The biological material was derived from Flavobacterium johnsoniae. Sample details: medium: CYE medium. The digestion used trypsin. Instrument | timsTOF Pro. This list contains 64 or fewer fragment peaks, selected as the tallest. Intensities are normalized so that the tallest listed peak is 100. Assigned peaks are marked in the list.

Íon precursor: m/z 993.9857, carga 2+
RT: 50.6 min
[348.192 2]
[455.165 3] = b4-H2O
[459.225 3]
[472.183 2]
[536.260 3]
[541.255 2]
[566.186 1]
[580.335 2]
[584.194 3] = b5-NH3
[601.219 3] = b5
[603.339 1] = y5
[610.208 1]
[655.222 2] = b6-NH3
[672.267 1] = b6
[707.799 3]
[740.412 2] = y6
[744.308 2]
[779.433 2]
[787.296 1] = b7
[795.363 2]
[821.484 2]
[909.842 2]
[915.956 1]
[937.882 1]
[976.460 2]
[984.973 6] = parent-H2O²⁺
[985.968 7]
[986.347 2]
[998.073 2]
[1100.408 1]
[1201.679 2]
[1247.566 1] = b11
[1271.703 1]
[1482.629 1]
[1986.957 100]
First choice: EDNNQADYAIIHNTLQK 90%
Elemental formula: C84H131N25O31
Calculated mass: 1985.9443 Da
Error: +6.3 ppm
Share of listed intensity explained: 14%
Bond coverage: 5 of 16
From protein: DNA-directed RNA polymerase subunit beta (rpoB, A5FIJ3)
Protein positions: 297-313
Taxon: Flavobacterium johnsoniae